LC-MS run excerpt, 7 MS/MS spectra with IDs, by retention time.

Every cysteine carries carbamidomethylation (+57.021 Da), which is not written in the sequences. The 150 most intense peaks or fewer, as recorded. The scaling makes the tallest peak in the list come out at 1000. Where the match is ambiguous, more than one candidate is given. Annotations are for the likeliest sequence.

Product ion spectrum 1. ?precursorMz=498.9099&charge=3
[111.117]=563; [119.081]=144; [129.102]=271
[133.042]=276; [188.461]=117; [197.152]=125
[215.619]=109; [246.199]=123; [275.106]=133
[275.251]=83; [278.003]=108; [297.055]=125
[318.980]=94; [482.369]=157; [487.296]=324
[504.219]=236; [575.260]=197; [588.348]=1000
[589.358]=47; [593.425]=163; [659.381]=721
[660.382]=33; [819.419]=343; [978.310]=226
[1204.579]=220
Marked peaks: 487.296 -> y_4, 588.348 -> y_5 +T, 659.381 -> y_6 +A, 819.419 -> y_7 +C, 504.219 -> b_4, 575.260 -> b_5 +A, 133.042 -> immonium C(cam), 660.382 -> y_6 isotope
Best hit: KCNTATCATQRLA
Confidence: almost certain

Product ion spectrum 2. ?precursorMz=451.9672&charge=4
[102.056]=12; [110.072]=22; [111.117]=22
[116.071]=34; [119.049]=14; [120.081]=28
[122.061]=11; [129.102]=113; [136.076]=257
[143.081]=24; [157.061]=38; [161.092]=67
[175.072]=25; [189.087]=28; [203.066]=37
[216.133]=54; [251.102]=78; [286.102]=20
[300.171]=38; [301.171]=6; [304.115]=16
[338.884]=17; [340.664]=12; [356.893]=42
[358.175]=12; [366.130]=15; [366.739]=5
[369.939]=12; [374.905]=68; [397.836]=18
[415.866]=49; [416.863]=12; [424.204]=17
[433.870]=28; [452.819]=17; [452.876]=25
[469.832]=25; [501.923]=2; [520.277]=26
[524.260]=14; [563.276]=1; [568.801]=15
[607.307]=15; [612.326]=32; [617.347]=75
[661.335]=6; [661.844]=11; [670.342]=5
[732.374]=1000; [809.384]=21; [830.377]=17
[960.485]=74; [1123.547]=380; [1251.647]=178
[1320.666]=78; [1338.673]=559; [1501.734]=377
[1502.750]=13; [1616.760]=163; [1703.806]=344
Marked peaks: 732.374 -> y_6, 424.204 -> y_7++ +D, 960.485 -> y_8 +L, 1123.547 -> y_9 +Y, 1251.647 -> y_10 +K, 1338.673 -> y_11 +S, 1501.734 -> y_12 +Y, 1616.760 -> y_13 +D, 1703.806 -> y_14 +S, 189.087 -> b_2 +TS, 304.115 -> b_3 +D, 358.175 -> y_6-NH3++, 830.377 -> y_7-NH3, 1320.666 -> y_11-H2O, 661.335 -> y_11-NH3++, 286.102 -> b_3-H2O, 161.092 -> a_2, 175.072 -> SD-CO internal, 203.066 -> SD internal, 216.133 -> SK internal, 251.102 -> YS internal, 366.130 -> SDY internal, 520.277 -> KYLD internal, 136.076 -> immonium Y, 1502.750 -> y_12 isotope
Best hit: TSDYSKYLDSRRAQD
Confidence: almost certain

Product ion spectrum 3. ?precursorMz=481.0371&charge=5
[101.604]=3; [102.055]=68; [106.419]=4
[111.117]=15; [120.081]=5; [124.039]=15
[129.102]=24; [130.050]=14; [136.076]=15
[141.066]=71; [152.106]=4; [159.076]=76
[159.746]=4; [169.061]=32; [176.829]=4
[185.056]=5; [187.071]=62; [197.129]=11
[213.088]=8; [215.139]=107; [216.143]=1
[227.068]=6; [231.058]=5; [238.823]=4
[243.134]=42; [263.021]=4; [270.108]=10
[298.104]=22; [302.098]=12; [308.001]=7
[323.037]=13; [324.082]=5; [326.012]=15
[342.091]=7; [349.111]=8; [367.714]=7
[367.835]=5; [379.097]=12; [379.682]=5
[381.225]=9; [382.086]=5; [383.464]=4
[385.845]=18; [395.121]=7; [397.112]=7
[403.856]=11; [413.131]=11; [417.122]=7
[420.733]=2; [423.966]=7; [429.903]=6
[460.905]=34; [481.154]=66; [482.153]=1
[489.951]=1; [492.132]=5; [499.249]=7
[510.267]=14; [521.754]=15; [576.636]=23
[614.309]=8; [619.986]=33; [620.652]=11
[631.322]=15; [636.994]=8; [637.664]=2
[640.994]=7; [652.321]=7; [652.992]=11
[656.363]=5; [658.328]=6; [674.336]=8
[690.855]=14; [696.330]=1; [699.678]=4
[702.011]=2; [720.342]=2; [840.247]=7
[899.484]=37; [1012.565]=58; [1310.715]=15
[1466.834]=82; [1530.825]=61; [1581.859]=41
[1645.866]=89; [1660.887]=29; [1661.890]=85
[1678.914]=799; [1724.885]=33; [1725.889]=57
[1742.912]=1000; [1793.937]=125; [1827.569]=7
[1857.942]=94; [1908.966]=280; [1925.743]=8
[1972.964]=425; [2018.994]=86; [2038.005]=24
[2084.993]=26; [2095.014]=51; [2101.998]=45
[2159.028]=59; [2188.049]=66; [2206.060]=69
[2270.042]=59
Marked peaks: 899.484 -> y_7, 1012.565 -> y_8 +L, 429.903 -> y_10+++ +M(+15.99)K, 1530.825 -> y_12 +RS, 1645.866 -> y_13 +D, 1742.912 -> y_14 +P, 1857.942 -> y_15 +D, 619.986 -> y_15+++, 1972.964 -> y_16 +D, 658.328 -> y_16+++, 2101.998 -> y_17 +E, 2159.028 -> y_18 +G, 720.342 -> y_18+++, 243.134 -> b_2 +LE, 1466.834 -> y_12-CH4SO, 1581.859 -> y_13-CH4SO, 1678.914 -> y_14-CH4SO, 1724.885 -> y_14-H2O, 1725.889 -> y_14-NH3, 1793.937 -> y_15-CH4SO, 1908.966 -> y_16-CH4SO, 2038.005 -> y_17-CH4SO, 2084.993 -> y_17-NH3, 2270.042 -> y_19-H2O, 215.139 -> a_2, 159.076 -> EG-CO internal, 169.061 -> EG-H2O internal, 187.071 -> EG internal, 213.088 -> DP internal, 302.098 -> GED internal, 417.122 -> GEDD internal, 102.055 -> immonium E, 120.081 -> immonium F, 136.076 -> immonium Y, 216.143 -> a_2 isotope
Best hit: LEGEDDPDRSM(+15.99)KLSFRTRAY-(-0.98)
Confidence: highly likely

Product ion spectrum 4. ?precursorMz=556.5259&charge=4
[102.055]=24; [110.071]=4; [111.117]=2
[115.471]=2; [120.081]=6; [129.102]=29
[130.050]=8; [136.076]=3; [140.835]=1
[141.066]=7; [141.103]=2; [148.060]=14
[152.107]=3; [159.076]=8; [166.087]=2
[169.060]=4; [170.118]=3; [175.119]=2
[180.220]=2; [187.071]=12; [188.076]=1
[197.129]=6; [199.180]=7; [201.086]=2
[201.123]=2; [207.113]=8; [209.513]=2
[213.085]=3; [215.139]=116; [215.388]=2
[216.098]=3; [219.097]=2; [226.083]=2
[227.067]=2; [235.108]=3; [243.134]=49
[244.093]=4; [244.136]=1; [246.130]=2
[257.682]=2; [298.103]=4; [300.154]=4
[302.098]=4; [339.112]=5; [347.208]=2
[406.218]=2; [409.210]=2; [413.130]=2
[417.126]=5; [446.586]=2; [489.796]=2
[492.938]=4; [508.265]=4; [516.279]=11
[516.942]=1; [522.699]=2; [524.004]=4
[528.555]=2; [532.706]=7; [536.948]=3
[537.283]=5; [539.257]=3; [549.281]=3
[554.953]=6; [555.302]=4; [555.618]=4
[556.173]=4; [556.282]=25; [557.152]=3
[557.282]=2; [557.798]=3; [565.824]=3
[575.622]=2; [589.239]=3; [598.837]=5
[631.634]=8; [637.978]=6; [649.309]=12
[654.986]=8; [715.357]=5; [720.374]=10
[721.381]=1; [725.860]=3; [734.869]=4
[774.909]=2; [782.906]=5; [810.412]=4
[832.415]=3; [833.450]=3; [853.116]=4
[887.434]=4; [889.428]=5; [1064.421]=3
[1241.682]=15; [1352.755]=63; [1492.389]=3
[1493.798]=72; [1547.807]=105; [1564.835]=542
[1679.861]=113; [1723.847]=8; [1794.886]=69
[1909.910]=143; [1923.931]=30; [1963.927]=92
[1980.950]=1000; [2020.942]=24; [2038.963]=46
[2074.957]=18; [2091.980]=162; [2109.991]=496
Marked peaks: 489.796 -> y_8++, 598.837 -> y_10++ +SM, 1352.755 -> y_11 +R, 1564.835 -> y_13 +PD, 1679.861 -> y_14 +D, 1794.886 -> y_15 +D, 1923.931 -> y_16 +E, 1980.950 -> y_17 +G, 2109.991 -> y_18 +E, 243.134 -> b_2 +LE, 300.154 -> b_3 +G, 720.374 -> y_6-NH3, 1547.807 -> y_13-NH3, 889.428 -> y_15-NH3++, 1963.927 -> y_17-NH3, 2091.980 -> y_18-H2O, 215.139 -> a_2, 159.076 -> EG-CO internal, 169.060 -> EG-H2O internal, 187.071 -> EG internal, 201.123 -> LS internal, 207.113 -> SF-CO internal, 213.085 -> DP internal, 235.108 -> SF internal, 302.098 -> GED internal, 417.126 -> GEDD internal, 715.357 -> PDRSMK internal, 102.055 -> immonium E, 120.081 -> immonium F, 188.076 -> EG internal isotope, 244.136 -> b_2 isotope, 721.381 -> y_6-NH3 isotope
Best hit: LEGEDDPDRSMKLSFRTRA
Confidence: highly likely

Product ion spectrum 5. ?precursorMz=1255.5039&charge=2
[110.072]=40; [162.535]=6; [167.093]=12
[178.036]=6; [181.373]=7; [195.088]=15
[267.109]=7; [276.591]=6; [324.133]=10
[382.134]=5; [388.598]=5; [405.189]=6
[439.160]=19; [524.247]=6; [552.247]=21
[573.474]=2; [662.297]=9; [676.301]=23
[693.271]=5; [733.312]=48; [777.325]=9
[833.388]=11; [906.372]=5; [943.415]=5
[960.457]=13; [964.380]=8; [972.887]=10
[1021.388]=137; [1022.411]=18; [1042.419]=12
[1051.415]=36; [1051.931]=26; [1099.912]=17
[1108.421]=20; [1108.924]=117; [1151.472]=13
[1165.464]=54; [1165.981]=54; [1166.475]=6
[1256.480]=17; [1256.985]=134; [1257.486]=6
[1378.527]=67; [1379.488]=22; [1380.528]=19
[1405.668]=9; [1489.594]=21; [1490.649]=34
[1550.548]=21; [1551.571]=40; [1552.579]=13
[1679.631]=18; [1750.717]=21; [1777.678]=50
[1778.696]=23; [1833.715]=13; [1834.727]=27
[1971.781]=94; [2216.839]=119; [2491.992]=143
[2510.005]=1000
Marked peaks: 676.301 -> y_5, 733.312 -> y_6 +G, 960.457 -> y_8 +QV, 1489.594 -> y_14, 662.297 -> b_6, 777.325 -> b_7 +D, 906.372 -> b_8 +E, 1021.388 -> b_9 +D, 1378.527 -> b_13, 1550.548 -> b_15 +GD, 1777.678 -> b_17 +QV, 1834.727 -> b_18 +G, 1971.781 -> b_19 +H, 1108.421 -> b_21++ +ED, 943.415 -> y_8-NH3, 1042.419 -> b_20-NH3++, 1099.912 -> b_21-NH3++, 2510.005 -> precursor, 382.134 -> HED internal, 439.160 -> GHED internal, 110.072 -> immonium H, 1778.696 -> b_17 isotope
Best hit: SSEMARDEDGGQDGDQVGHEDLY
Confidence: highly likely

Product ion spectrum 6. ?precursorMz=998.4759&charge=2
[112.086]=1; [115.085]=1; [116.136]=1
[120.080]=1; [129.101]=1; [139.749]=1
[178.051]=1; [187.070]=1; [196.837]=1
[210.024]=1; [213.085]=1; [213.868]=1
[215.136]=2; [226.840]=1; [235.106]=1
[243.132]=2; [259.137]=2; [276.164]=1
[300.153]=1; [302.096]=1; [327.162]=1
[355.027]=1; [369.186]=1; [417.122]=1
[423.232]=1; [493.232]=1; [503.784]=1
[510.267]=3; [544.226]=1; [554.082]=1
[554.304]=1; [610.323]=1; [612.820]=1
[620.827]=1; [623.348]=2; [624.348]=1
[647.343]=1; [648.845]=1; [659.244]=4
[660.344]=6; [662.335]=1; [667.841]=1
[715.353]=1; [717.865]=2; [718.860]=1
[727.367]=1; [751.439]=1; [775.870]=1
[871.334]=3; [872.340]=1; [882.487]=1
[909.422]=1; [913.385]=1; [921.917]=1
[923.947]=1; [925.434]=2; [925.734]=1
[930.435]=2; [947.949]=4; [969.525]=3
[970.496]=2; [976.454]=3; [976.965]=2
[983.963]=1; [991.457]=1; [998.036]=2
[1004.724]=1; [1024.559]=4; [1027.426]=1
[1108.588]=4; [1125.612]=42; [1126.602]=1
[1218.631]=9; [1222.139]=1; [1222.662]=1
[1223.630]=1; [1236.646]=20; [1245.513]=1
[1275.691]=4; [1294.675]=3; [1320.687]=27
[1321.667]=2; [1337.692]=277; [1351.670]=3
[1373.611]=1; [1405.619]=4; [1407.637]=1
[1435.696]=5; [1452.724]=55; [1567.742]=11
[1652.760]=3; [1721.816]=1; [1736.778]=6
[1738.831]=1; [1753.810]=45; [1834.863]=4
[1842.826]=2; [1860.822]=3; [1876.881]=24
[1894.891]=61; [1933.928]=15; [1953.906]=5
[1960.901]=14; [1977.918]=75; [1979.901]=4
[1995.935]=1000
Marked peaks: 276.164 -> y_2 +RT, 423.232 -> y_3 +F, 510.267 -> y_4 +S, 623.348 -> y_5 +L, 751.439 -> y_6 +K, 882.487 -> y_7 +M, 969.525 -> y_8 +S, 1125.612 -> y_9 +R, 620.827 -> y_10++ +D, 1337.692 -> y_11 +P, 1452.724 -> y_12 +D, 1567.742 -> y_13 +D, 1753.810 -> y_15 +GE, 243.132 -> b_2 +LE, 300.153 -> b_3 +G, 544.226 -> b_5 +ED, 659.244 -> b_6 +D, 871.334 -> b_8 +PD, 1027.426 -> b_9 +R, 1245.513 -> b_11 +SM, 1373.611 -> b_12 +K, 1876.881 -> b_16, 259.137 -> y_2-NH3, 493.232 -> y_4-NH3, 1108.588 -> y_9-NH3, 554.304 -> y_9-H2O++, 1223.630 -> y_10-NH3, 660.344 -> y_11-H2O++, 1435.696 -> y_12-NH3, 717.865 -> y_12-H2O++, 775.870 -> y_13-NH3++, 1736.778 -> y_15-NH3, 930.435 -> b_16-NH3++, 215.136 -> a_2, 1995.935 -> precursor, 302.096 -> GED internal, 369.186 -> PDR internal, 417.122 -> GEDD internal, 715.353 -> PDRSMK internal, 112.086 -> immonium R-NH3, 120.080 -> immonium F, 624.348 -> y_5 isotope, 872.340 -> b_8 isotope
Best hit: LEGEDDPDRSMKLSFRT
Confidence: highly likely

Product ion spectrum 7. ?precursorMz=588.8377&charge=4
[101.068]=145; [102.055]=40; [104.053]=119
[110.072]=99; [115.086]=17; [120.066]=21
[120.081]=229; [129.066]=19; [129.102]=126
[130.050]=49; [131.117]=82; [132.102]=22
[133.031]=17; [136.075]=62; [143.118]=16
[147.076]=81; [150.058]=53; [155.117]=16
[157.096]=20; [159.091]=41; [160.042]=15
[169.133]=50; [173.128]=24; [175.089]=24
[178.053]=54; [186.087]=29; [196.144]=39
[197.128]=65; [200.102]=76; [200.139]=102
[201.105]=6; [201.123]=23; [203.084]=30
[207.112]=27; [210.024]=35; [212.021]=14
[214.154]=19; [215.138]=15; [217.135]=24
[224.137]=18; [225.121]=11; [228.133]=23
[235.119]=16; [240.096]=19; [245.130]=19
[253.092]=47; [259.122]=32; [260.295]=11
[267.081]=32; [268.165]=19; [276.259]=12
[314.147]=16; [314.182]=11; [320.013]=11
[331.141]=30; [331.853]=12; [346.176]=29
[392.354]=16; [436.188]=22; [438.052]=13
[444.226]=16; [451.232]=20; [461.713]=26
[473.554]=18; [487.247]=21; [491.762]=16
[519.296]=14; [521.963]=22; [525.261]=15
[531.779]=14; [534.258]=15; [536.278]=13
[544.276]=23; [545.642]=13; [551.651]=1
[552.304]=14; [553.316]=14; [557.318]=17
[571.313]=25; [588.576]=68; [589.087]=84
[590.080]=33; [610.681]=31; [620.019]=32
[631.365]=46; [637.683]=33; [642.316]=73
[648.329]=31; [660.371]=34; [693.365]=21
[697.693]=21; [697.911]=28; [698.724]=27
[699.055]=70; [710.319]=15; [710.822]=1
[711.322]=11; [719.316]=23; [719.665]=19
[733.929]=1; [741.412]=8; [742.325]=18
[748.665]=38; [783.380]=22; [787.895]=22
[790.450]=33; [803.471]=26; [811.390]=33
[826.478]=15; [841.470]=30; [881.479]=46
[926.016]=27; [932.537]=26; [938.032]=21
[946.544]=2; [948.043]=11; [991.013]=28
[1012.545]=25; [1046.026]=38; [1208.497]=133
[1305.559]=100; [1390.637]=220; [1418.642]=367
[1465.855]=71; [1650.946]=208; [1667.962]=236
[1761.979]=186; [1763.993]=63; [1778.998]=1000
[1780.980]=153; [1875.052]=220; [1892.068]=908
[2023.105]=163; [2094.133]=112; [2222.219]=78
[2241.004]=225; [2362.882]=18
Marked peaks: 131.117 -> y_1 +I-(-0.98), 228.133 -> b_2 +NI, 224.137 -> b_6+++, 697.911 -> b_13++, 1465.855 -> b_14 +A, 790.450 -> b_15++ +N, 1650.946 -> b_16 +A, 1778.998 -> b_17 +Q, 1892.068 -> b_18 +L, 946.544 -> b_18++, 631.365 -> b_18+++, 2023.105 -> b_19 +M, 2094.133 -> b_20 +A, 698.724 -> b_20+++, 2222.219 -> b_21 +Q, 741.412 -> b_21+++, 444.226 -> y_4-NH3, 557.318 -> y_5-NH3, 525.261 -> b_5-NH3, 1761.979 -> b_17-NH3, 881.479 -> b_17-NH3++, 1875.052 -> b_18-NH3, 938.032 -> b_18-NH3++, 200.139 -> a_2, 175.089 -> MA-CO internal, 186.087 -> AN internal, 200.102 -> AQ internal, 203.084 -> MA internal, 217.135 -> LM-CO internal, 245.130 -> LM internal, 314.147 -> NAQ internal, 314.182 -> AKN internal, 331.141 -> MAQ internal, 104.053 -> immonium M, 201.105 -> AQ internal isotope
Best hit: NIDKAKNLRAKAAANAQLMAQI-(-0.98)
Confidence: almost certain

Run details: The study's record names Homo sapiens and Mus musculus. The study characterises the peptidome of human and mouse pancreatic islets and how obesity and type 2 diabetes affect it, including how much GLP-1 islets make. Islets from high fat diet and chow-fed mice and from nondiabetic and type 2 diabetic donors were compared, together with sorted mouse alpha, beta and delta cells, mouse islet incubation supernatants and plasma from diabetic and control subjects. The peptides were measured without protease digestion. Analysis was carried out on Q Exactive.